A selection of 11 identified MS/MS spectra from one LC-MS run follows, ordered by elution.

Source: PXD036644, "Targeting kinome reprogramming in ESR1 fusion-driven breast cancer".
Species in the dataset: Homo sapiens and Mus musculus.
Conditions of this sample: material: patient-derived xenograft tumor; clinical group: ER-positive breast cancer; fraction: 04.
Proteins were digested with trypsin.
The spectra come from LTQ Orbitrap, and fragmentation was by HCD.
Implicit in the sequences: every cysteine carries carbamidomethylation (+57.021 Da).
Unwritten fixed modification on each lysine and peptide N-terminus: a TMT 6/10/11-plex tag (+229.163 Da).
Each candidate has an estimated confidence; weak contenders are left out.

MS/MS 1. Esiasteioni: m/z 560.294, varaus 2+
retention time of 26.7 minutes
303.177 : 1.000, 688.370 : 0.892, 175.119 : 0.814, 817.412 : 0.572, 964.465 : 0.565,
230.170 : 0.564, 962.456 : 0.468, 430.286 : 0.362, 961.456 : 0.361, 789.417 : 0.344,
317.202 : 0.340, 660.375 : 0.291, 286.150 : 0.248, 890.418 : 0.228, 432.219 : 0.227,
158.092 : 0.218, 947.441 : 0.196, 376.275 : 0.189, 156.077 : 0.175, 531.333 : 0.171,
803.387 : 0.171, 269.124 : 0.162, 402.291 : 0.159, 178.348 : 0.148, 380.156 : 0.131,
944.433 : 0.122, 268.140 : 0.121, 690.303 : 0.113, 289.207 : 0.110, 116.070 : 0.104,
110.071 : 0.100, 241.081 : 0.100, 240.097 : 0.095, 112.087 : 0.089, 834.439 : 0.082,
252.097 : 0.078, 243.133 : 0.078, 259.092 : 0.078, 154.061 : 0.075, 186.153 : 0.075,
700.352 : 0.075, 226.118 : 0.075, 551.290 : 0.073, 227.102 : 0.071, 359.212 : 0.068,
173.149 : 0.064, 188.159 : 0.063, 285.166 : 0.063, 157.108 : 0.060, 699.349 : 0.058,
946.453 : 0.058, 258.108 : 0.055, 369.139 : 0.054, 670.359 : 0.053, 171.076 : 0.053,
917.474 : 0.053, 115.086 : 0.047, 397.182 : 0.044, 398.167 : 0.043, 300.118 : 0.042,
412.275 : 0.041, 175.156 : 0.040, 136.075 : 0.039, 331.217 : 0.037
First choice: SLEEEQR
P(correct): 0.85
Could also be: none
Share of listed intensity explained: 63%
Ion assignments:
ion	m/z
R-NH3 immonium	112.087
y1-H2O+	157.108
y1-NH3+	158.092
y1+	175.119
cleaved tag	230.170
int EQ-H2O	240.097
int EE-H2O	241.081
int LE	243.133
int EQ	258.108
int EE	259.092
y2-H2O+	285.166
y2-NH3+	286.150
a1+	289.207
y2+	303.177
b1+	317.202
a2+	402.291
b2-H2O+	412.275
b2+	430.286
y3+	432.219
a3+	531.333
prec-H2O++	551.290
a4+	660.375
b4-H2O+	670.359
b4+	688.370
y5+	690.303
a5+	789.417
y6+	803.387
b5+	817.412

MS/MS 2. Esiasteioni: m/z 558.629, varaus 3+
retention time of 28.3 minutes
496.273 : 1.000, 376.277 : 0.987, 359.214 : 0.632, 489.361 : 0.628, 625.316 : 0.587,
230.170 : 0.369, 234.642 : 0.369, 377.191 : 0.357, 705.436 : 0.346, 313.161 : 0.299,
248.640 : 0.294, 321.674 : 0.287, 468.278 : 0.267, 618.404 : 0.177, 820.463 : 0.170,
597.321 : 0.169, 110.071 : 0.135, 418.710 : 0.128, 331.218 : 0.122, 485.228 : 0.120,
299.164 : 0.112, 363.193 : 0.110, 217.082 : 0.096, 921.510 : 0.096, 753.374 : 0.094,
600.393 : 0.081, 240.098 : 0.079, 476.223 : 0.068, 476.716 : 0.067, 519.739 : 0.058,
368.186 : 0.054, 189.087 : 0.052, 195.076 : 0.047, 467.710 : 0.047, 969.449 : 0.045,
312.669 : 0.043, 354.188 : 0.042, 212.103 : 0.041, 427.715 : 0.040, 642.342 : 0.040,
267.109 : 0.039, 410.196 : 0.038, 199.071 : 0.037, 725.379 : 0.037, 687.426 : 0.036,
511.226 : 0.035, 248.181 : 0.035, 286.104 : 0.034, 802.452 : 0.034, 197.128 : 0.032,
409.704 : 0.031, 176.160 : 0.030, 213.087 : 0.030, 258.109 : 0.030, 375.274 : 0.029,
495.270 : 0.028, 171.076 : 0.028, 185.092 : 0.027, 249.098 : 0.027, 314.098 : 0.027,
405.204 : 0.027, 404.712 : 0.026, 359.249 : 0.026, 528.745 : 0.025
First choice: EHEQTDSEIK
P(correct): 0.99
Could also be: none
Share of listed intensity explained: 83%
Ion assignments:
ion	m/z
H immonium	110.071
int TD-CO	189.087
int TD-H2O	199.071
int TD	217.082
cleaved tag	230.170
int EQ-H2O	240.098
b2++	248.640
int HE-H2O	249.098
int EQ	258.109
int HE	267.109
b3++	313.161
a1+	331.218
b1+	359.214
y1-NH3+	359.249
b4-H2O++	368.186
y1+	376.277
b4++	377.191
b5-H2O++	418.710
b5++	427.715
a2+	468.278
b6-H2O++	476.223
b6-NH3++	476.716
b6++	485.228
y2+	489.361
b2+	496.273
b7-H2O++	519.739
b7++	528.745
a3+	597.321
y3-H2O+	600.393
y3+	618.404
b3+	625.316
y4-H2O+	687.426
y4+	705.436
a4+	725.379
b4+	753.374
y5-H2O+	802.452
y5+	820.463
y6+	921.510
b6+	969.449

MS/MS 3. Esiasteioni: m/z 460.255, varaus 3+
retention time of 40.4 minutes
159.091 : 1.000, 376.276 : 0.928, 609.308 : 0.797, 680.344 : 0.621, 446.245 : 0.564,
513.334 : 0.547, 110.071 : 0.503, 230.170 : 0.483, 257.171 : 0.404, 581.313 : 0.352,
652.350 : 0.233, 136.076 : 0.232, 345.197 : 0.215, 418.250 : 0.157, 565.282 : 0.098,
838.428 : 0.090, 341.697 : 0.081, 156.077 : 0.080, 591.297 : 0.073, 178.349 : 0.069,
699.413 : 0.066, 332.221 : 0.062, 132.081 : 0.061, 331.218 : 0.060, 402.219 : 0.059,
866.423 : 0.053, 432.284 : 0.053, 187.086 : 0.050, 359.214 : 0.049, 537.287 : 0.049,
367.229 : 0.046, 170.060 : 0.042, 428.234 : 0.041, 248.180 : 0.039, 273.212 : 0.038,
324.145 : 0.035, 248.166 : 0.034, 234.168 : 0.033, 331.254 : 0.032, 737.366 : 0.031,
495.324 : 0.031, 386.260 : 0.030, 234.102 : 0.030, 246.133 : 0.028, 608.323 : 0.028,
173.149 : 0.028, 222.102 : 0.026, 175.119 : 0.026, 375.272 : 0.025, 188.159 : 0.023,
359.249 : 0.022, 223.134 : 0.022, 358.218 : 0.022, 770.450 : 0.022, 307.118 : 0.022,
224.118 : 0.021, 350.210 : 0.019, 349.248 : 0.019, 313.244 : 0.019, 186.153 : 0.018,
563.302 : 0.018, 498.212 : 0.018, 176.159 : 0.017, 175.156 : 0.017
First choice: DTYAWHK
P(correct): 0.99
Could also be: none
Share of listed intensity explained: 84%
Ion assignments:
ion	m/z
H immonium	110.071
Y immonium	136.076
W immonium	159.091
cleaved tag	230.170
y2++	257.171
int WH	324.145
y3-NH3++	341.697
b1+	345.197
y3++	350.210
y1-NH3+	359.249
y1+	376.276
a2+	418.250
b2-H2O+	428.234
b2+	446.245
y2-H2O+	495.324
y2+	513.334
a3+	581.313
b3-H2O+	591.297
b3+	609.308
a4+	652.350
b4+	680.344
y3+	699.413
y4+	770.450
a5+	838.428
b5+	866.423

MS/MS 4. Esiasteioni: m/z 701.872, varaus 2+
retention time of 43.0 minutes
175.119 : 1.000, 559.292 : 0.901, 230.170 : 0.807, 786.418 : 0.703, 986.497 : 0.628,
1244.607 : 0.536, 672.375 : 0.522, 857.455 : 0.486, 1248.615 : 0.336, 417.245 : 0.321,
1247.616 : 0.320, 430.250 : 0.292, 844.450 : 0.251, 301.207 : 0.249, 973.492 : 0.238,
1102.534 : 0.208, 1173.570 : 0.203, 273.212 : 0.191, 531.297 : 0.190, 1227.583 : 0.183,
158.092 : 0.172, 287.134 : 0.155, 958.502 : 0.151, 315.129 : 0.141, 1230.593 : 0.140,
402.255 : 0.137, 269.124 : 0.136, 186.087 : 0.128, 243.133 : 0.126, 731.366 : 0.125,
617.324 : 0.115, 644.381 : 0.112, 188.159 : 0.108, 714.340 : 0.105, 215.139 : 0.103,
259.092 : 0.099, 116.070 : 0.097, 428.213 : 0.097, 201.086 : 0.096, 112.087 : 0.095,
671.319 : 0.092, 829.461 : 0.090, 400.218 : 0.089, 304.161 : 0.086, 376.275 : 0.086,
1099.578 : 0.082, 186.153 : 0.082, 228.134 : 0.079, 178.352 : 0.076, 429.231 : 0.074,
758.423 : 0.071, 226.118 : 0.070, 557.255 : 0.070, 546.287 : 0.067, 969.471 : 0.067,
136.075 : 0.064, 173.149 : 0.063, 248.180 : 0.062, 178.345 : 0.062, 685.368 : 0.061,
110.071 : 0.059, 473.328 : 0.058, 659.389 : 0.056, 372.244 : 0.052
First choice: AEEINAEIER
P(correct): 0.99
Could also be: none
Share of listed intensity explained: 75%
Ion assignments:
ion	m/z
R-NH3 immonium	112.087
y1-NH3+	158.092
y1+	175.119
int NA	186.087
int AE	201.086
int EI-CO	215.139
int IN	228.134
cleaved tag	230.170
int EI	243.133
int EE	259.092
a1+	273.212
y2-NH3+	287.134
b1+	301.207
y2+	304.161
int NAE	315.129
y3-NH3+	400.218
a2+	402.255
y3+	417.245
int EINA	428.213
b2+	430.250
a3+	531.297
y4+	546.287
b3+	559.292
y5+	617.324
a4+	644.381
b4+	672.375
y6-NH3+	714.340
y6+	731.366
a5+	758.423
b5+	786.418
a6+	829.461
y7+	844.450
b6+	857.455
a7+	958.502
b7-NH3+	969.471
y8+	973.492
b7+	986.497
b8+	1099.578
y9+	1102.534

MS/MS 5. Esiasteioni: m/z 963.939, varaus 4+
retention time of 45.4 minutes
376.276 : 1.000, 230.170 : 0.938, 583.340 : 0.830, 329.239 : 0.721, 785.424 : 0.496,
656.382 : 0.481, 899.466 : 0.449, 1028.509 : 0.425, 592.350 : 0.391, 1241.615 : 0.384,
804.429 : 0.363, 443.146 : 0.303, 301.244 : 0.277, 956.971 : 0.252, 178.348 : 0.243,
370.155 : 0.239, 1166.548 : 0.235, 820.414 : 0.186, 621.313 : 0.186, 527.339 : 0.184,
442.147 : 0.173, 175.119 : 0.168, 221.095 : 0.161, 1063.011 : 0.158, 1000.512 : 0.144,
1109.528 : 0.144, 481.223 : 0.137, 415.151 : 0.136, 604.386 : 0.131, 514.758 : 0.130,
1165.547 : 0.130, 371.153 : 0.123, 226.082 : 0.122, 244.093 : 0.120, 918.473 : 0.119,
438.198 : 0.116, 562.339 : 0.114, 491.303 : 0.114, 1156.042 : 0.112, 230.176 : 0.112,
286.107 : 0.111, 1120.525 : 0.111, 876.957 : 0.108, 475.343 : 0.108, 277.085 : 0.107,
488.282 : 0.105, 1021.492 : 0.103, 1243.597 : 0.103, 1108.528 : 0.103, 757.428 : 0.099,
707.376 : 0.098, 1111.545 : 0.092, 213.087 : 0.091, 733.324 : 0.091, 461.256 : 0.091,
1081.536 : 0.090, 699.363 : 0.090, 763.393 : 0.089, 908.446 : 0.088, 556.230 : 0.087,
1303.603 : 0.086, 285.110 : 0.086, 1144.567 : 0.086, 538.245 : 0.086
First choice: VPTEENEM[+15.9949]SSEADM[+15.9949]ECLNQRPPENPDTDK
P(correct): 0.99
Could also be: none
Share of listed intensity explained: 62%
Ion assignments:
ion	m/z
int PD	213.087
int EN-H2O	226.082
cleaved tag	230.170
int EN	244.093
int EM[+15.9949]	277.085
a1+	301.244
b1+	329.239
y1+	376.276
int PPEN	438.198
y2+	491.303
b3+	527.339
y3+	592.350
y9++	621.313
b4+	656.382
y10++	699.363
y4+	707.376
a5+	757.428
y11++	763.393
b5+	785.424
y5+	804.429
y12++	820.414
y13++	876.957
b6+	899.466
y6+	918.473
y14++	956.971
a7+	1000.512
y15++	1021.492
b7+	1028.509
b8-CH4SO+	1111.545
y8+	1144.567
y9+	1241.615

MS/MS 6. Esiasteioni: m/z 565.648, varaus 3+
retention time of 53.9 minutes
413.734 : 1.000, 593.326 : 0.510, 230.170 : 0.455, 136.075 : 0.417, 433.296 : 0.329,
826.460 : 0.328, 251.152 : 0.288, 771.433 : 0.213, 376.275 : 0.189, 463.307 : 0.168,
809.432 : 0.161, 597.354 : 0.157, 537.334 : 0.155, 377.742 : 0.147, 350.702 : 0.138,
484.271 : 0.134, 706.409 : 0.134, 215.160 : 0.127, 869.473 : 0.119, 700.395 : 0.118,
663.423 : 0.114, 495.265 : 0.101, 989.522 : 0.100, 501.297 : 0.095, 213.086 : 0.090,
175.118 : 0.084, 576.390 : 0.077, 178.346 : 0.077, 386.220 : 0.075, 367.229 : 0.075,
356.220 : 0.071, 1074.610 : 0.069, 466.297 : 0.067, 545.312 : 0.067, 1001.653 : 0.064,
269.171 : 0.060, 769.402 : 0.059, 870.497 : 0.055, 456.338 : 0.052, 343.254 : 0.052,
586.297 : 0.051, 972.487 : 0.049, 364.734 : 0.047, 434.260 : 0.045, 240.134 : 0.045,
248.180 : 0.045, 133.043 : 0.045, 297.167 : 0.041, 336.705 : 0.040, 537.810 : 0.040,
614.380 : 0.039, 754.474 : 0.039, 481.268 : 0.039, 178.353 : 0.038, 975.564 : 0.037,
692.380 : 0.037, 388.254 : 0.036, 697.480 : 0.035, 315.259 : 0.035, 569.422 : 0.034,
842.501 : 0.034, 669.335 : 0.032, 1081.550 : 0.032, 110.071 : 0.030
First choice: RDIPDYLCGK
P(correct): 0.99
Could also be: none
Share of listed intensity explained: 63%
Ion assignments:
ion	m/z
C(cam) immonium	133.043
Y immonium	136.075
int PD	213.086
cleaved tag	230.170
b2++	251.152
y3++	297.167
b4++	356.220
y1+	376.275
b5++	413.734
y2+	433.296
b2-NH3+	484.271
b6++	495.265
b2+	501.297
y3+	593.326
b3-NH3+	597.354
b3+	614.380
y4+	706.409
b5-NH3+	809.432
b5+	826.460
y5+	869.473
b6-NH3+	972.487
b6+	989.522
y7+	1081.550
Likely also present: HVAYAVYSLSK (3+, m/z 566.00): y2+ 463.307, b2+ 466.297, b3+ 537.334, y3+ 576.390, y4+ 663.423, b4+ 700.395, b5+ 771.433, b6+ 870.497

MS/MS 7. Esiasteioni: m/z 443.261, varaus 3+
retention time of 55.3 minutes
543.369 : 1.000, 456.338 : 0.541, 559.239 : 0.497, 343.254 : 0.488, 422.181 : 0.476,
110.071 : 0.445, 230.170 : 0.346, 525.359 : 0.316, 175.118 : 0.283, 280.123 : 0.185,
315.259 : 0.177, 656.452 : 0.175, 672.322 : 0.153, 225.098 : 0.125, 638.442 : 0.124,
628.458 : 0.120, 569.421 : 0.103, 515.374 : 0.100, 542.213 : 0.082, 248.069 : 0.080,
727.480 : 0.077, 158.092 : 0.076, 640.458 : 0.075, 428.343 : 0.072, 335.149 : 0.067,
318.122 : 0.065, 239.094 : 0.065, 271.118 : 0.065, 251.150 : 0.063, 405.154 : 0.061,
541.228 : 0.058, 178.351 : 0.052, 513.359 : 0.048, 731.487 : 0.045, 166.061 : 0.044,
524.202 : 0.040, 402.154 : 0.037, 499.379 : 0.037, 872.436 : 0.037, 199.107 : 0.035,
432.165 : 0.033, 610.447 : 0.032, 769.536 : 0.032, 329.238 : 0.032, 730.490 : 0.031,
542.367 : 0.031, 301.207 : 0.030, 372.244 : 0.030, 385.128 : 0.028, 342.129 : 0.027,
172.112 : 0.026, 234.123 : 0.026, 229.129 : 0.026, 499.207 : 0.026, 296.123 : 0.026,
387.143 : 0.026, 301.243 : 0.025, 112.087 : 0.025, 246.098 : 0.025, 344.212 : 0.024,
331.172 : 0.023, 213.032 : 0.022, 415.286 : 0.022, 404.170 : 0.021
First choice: LISIIHSCR
P(correct): 0.99
Could also be: none
Share of listed intensity explained: 84%
Ion assignments:
ion	m/z
H immonium	110.071
R-NH3 immonium	112.087
y1-NH3+	158.092
y1+	175.118
int HS	225.098
cleaved tag	230.170
int SC	248.069
int IH	251.150
y4-H2O++	271.118
y4++	280.123
a1+	315.259
y2-NH3+	318.122
y2+	335.149
b1+	343.254
int HSC	385.128
y3-H2O+	404.170
y3-NH3+	405.154
y3+	422.181
a2+	428.343
b2+	456.338
a3+	515.374
b3-H2O+	525.359
y4-H2O+	541.228
y4-NH3+	542.213
b3+	543.369
y4+	559.239
a4+	628.458
b4-H2O+	638.442
b4+	656.452
y5+	672.322
b5+	769.536
y7+	872.436

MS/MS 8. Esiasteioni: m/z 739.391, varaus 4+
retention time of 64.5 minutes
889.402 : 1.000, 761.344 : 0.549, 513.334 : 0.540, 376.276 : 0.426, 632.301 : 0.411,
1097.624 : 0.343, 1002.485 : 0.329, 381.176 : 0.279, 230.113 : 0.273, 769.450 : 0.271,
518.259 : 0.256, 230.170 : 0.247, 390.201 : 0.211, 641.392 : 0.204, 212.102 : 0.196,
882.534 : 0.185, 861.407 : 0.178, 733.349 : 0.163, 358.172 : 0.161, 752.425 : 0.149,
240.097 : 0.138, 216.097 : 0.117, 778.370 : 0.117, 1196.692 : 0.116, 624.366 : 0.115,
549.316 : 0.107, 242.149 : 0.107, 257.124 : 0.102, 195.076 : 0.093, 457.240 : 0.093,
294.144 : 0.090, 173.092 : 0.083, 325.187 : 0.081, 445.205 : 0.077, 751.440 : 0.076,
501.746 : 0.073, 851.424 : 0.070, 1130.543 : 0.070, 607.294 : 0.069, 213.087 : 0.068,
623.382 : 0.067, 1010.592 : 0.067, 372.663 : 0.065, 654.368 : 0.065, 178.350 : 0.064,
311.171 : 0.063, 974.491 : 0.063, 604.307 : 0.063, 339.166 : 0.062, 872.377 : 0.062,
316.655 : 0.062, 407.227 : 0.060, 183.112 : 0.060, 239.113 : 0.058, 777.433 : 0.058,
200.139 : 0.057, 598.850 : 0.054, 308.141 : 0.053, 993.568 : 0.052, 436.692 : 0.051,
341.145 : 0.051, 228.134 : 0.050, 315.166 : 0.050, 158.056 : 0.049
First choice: CQNEQLQTAVTQQVSQIQQHK
P(correct): 0.99
Could also be: none
Share of listed intensity explained: 81%
Ion assignments:
ion	m/z
int TA	173.092
int QV-CO	200.139
int QT-H2O	212.102
int SQ	216.097
int QV	228.134
int QT	230.113
cleaved tag	230.170
int QL	242.149
int QQ	257.124
int QVS	315.166
int TQQ	358.172
y1+	376.276
b1+	390.201
int VTQQ	457.240
y2+	513.334
b2+	518.259
y7++	549.316
y8++	598.850
a3+	604.307
y3-H2O+	623.382
y3-NH3+	624.366
b3+	632.301
y3+	641.392
y9-NH3++	654.368
a4+	733.349
y4-H2O+	751.440
y4-NH3+	752.425
b4+	761.344
y4+	769.450
y11++	777.433
a5+	861.407
b5-NH3+	872.377
y5+	882.534
b5+	889.402
a6+	974.491
y6-NH3+	993.568
b6+	1002.485
y6+	1010.592
y7+	1097.624
b7+	1130.543
y8+	1196.692

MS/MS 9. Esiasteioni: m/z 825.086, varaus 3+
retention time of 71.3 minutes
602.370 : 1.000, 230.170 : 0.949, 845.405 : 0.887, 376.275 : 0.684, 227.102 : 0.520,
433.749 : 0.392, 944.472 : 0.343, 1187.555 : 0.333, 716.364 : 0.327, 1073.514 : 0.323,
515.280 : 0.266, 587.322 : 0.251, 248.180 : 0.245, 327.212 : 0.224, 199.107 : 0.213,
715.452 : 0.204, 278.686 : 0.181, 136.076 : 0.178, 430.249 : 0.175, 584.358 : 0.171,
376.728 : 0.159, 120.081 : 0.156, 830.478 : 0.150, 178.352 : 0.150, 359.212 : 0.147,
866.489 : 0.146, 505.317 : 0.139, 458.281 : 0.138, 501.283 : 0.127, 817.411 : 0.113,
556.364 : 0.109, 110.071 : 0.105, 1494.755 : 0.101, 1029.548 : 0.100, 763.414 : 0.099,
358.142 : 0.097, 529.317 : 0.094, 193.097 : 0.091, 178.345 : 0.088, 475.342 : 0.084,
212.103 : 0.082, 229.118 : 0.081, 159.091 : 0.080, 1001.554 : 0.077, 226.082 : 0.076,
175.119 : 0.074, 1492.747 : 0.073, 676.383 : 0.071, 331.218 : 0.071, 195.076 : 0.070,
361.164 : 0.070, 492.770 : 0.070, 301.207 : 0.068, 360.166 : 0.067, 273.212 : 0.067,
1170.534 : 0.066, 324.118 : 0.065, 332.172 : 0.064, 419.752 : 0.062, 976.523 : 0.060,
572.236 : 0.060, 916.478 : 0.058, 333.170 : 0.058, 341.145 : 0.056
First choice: EVEEEVENPEMVDLPEK
P(correct): 0.99
Could also be: none
Share of listed intensity explained: 63%
Ion assignments:
ion	m/z
int PE-CO	199.107
int NP	212.103
int PE	227.102
int VE	229.118
cleaved tag	230.170
a1+	331.218
int ENP	341.145
int PEM	358.142
b1+	359.212
y1+	376.275
b2+	458.281
y2+	505.317
int PEMVD	572.236
y3-H2O+	584.358
b3+	587.322
y3+	602.370
y4+	715.452
b4+	716.364
a5+	817.411
y5+	830.478
b5+	845.405
a6+	916.478
b6+	944.472
b7+	1073.514
b8-NH3+	1170.534
b8+	1187.555

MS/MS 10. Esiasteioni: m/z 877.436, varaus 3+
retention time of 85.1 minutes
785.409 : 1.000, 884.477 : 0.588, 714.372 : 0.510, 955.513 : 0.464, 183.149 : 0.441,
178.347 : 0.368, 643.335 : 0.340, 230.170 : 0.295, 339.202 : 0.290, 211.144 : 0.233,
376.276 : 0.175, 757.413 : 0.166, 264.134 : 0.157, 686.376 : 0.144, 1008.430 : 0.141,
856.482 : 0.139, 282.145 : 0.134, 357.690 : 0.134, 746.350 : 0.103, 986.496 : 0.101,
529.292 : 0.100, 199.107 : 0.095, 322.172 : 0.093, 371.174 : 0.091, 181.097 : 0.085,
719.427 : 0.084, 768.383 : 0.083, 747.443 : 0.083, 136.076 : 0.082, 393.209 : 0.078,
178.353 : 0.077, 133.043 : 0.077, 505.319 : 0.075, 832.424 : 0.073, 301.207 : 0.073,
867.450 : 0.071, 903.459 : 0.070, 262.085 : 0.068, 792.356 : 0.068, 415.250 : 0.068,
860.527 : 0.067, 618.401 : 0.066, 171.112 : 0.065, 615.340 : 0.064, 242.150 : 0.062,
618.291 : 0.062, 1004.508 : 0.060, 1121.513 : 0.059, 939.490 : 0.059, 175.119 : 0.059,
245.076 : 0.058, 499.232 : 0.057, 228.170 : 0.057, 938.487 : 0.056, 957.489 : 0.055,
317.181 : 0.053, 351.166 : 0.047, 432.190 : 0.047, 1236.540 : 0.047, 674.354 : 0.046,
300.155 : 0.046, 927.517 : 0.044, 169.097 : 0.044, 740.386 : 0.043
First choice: ASDDSSSELDEEYLIELEK
P(correct): 0.90
Could also be: none
Share of listed intensity explained: 15%
Ion assignments:
ion	m/z
Y immonium	136.076
cleaved tag	230.170
b1+	301.207
y1+	376.276
y2+	505.319
b4+	618.291
y3+	618.401
y4+	747.443
b6+	792.356
y5+	860.527
y12-H2O++	867.450
b8+	1008.430
b9+	1121.513
b10+	1236.540

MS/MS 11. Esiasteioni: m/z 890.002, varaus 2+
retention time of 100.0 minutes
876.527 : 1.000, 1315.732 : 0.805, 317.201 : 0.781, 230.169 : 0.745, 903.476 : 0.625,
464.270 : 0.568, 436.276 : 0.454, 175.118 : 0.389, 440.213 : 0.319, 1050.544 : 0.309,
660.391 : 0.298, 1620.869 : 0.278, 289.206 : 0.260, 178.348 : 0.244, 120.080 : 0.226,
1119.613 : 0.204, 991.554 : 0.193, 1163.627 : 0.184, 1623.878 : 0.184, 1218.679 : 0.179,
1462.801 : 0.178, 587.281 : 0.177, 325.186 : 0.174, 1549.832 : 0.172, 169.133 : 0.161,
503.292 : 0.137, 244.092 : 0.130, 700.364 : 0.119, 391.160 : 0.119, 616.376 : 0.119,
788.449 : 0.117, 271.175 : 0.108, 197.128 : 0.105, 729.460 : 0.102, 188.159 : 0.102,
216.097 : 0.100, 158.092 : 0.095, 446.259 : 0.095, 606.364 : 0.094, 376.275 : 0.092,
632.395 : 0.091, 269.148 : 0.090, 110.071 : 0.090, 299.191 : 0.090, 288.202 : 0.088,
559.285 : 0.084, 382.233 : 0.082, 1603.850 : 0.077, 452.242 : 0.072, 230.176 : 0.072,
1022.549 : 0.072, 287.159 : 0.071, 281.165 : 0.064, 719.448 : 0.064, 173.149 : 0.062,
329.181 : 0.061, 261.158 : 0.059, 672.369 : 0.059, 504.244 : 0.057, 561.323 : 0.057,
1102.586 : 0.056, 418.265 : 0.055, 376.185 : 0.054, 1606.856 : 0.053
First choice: SFPVQDFLLSQLR
P(correct): 0.99
Could also be: none
Share of listed intensity explained: 82%
Ion assignments:
ion	m/z
F immonium	120.080
y1-NH3+	158.092
int PV-CO	169.133
y1+	175.118
int PV	197.128
int SQ	216.097
cleaved tag	230.169
int QD	244.092
int FL	261.158
y2-NH3+	271.175
y2+	288.202
a1+	289.206
b1+	317.201
int PVQ	325.186
int LSQ	329.181
int DFL	376.185
int QDF	391.160
a2+	436.276
int PVQD	440.213
b2-H2O+	446.259
b2+	464.270
y4+	503.292
int QDFL	504.244
b3+	561.323
int PVQDF	587.281
y5+	616.376
a4+	632.395
b4+	660.391
int PVQDFL	700.364
y6+	729.460
b5+	788.449
y7+	876.527
b6+	903.476
y8+	991.554
a7+	1022.549
b7+	1050.544
y9-NH3+	1102.586
y9+	1119.613
b8+	1163.627
y10+	1218.679
y11+	1315.732
y12+	1462.801